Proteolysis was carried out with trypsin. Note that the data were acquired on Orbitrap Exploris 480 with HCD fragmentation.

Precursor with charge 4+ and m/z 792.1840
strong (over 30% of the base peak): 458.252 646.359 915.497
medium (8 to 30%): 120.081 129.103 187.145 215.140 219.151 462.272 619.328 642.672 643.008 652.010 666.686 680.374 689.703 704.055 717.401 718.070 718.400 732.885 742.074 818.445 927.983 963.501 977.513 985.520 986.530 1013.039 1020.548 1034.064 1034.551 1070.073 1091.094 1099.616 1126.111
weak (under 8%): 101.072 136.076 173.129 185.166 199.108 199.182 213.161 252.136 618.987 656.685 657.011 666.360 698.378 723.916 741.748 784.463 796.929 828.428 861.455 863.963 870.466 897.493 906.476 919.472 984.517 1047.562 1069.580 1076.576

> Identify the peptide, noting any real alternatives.
TLIKQDFDRAFEKFDVLLAPTAPSPAFK [99%]

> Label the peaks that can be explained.
y4 = 462.272; y6 = 646.359; y7 = 717.401; y8 = 818.445; y9 = 915.497; y9 2+ = 458.252; y10 = 986.530; y11 = 1099.616; y23 3+ = 861.455; y26 3+ = 984.517; b2 = 215.140; b12 2+ = 732.885; b13 2+ = 796.929; b14 2+ = 870.466; b15 2+ = 927.983; b15 3+ = 618.987; b16 2+ = 977.513; b16 3+ = 652.010; b17 2+ = 1034.064; b17 3+ = 689.703; b19 2+ = 1126.111; y1-H2O = 129.103; y9-H2O = 897.493; b15-NH3 2+ = 919.472; a2 = 187.145; int(VL-CO) = 185.166; int(PT) = 199.108; int(VL) = 213.161; Q immonium = 101.072; F immonium = 120.081

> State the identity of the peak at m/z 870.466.
m/z: 870.466 | Ion: b14 2+ | Description: the first 14 residues (TLIKQDFDRAFEKF), charge 2+

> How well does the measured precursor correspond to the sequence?
Error +5.0 ppm vs. calculated m/z 792.1800.

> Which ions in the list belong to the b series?
b2, b12, b13, b14, b15, b16, b17 and b19.